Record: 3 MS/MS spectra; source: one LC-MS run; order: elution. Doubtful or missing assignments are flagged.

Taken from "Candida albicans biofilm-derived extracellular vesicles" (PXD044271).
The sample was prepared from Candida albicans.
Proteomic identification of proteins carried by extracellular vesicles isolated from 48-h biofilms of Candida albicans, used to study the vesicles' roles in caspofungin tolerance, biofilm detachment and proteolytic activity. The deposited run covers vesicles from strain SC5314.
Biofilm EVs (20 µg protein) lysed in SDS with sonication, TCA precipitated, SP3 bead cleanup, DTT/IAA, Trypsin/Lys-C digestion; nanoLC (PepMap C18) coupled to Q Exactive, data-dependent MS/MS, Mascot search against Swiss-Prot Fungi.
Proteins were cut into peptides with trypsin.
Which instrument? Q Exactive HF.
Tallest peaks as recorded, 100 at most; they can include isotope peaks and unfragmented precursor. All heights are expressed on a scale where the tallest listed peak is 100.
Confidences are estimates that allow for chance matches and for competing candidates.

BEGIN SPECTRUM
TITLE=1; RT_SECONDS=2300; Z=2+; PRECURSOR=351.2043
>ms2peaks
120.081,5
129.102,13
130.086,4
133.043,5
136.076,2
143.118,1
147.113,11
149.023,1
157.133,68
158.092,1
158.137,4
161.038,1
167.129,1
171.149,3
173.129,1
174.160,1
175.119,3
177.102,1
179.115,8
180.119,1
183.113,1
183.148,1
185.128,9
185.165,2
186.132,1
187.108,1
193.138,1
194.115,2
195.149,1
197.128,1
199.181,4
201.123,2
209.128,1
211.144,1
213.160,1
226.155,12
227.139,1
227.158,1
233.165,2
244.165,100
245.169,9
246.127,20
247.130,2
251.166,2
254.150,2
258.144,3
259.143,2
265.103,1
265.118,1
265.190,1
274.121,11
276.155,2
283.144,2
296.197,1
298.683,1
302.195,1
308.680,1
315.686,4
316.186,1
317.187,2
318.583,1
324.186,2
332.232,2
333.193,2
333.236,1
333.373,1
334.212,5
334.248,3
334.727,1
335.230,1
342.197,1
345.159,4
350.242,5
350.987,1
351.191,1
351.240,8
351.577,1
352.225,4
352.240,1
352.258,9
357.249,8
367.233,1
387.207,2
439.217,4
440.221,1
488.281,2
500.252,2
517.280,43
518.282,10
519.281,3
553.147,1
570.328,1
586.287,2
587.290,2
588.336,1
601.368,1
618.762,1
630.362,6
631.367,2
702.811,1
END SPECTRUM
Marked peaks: nothing assigned
Suggested sequence: no reliable match
Neutral mass: 700.394 Da

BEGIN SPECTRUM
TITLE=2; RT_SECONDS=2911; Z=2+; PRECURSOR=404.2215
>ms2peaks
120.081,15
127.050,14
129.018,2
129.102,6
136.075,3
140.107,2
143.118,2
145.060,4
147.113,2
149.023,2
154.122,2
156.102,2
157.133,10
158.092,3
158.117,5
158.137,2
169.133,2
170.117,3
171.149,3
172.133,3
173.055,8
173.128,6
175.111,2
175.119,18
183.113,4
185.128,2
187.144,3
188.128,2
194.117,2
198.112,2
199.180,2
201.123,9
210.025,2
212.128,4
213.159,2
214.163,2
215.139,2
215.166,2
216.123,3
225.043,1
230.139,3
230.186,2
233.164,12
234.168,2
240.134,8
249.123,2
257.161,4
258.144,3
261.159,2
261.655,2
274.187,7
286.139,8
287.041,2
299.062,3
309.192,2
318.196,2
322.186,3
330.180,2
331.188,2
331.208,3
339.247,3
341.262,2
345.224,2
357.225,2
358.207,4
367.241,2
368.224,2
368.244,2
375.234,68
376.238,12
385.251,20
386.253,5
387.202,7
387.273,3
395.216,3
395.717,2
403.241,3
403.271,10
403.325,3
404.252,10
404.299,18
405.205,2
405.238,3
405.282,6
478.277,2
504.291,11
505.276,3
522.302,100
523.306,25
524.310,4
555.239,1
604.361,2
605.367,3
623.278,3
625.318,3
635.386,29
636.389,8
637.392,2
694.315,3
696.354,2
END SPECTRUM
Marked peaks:
mz,ion
175.12,y(1) +R
274.19,y(2) +V
375.23,y(3) +T
522.30,y(4) +F
261.66,y(4)^2
635.39,y(5) +L
318.20,y(5)^2
173.06,b(2) +GD
286.14,b(3) +L
158.09,y(1)-17
257.16,y(2)-17
357.23,y(3)-18
358.21,y(3)-17
504.29,y(4)-18
505.28,y(4)-17
309.19,y(5)-18^2
145.06,a(2)
258.14,a(3)
395.22,p-18^2
173.13,internal TV-28
183.11,internal TV-18
201.12,internal TV
233.16,internal LF-28
249.12,internal FT
261.16,internal LF
120.08,immonium F
234.17,internal LF-28 iso1
376.24,y(3) iso1
395.72,p-18^2 iso1
523.31,y(4) iso1
524.31,y(4) iso2
636.39,y(5) iso1
637.39,y(5) iso2
Suggested sequence: GDLFTVR (confidence 85%)
Modified residues: none
Cleavages seen: 5 of 6
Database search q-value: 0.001
Organism: Candida albicans
Neutral mass: 806.428 Da

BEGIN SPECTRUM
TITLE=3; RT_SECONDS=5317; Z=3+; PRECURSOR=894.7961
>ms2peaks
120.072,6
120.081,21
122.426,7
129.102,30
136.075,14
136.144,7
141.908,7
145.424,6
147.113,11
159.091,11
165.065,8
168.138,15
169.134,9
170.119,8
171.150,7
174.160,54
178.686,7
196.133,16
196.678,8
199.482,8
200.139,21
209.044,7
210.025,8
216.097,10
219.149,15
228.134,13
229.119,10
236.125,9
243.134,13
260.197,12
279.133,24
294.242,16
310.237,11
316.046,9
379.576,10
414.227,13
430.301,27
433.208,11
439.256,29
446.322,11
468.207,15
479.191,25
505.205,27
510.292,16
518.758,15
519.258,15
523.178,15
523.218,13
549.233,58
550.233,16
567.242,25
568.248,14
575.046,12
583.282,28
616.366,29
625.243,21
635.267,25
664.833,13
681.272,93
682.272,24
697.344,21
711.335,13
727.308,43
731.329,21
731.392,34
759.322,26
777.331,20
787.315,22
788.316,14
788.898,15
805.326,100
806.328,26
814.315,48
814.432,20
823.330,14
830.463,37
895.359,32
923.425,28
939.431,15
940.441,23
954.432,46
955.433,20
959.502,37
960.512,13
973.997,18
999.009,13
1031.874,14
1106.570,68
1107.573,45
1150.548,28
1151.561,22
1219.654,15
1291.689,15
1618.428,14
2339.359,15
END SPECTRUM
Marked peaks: nothing assigned
Suggested sequence: none found
Neutral mass: 2681.366 Da